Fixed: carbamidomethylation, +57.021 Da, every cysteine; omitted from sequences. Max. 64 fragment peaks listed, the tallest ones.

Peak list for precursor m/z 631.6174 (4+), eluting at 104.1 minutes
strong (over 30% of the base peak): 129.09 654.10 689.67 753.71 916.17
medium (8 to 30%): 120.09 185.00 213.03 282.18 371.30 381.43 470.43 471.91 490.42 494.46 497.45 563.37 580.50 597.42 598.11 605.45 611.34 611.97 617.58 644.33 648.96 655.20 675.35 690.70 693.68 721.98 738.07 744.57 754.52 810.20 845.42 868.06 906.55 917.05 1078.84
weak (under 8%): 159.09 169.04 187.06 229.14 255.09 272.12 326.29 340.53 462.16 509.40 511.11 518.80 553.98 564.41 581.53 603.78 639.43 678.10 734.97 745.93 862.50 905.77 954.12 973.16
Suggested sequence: AKPALVLPDLQAISRDFAFVVPR
ID confidence: 99%
Chemical formula: C118H191N31O30; Theoretical neutral mass: 2522.4373 Da; Share of listed intensity explained: 55%; Bond coverage: 14 of 22; Protein: Phenylalanine--tRNA ligase beta subunit (pheT, A0AAX3WMI9); Organism: Methylorubrum extorquens; Measured neutral mass: 2522.440 Da; Order not fixed by the main ion series: A1-A4, L5-V6, P8-D9, R15-D16, F17-A18, P22-R23
Identified fragments: 272.12 = y2, 371.30 = y3, 470.43 = y4, 617.58 = y5, 553.98 = y9++, 597.42 = y10++, 654.10 = y11++, 689.67 = y12++, 753.71 = y13++, 810.20 = y14++, 916.17 = y16++, 611.34 = y16+++, 648.96 = y17+++, 1078.84 = y19++, 185.00 = b4++, 580.50 = b6, 693.68 = b7, 905.77 = b9, 845.42 = b16++, 954.12 = b18++, 744.57 = y13-H2O++, 563.37 = b6-NH3, 120.09 = Imm-F, 581.53 = b6 13C

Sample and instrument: This one is from Methylorubrum extorquens PA1. Recorded for this sample: strain: PA1; material: bacterial cells. Enzyme used for proteolysis: trypsin. How were the spectra acquired? On Orbitrap Fusion, using HCD. MS2 resolution: low (0.5 m/z tolerance).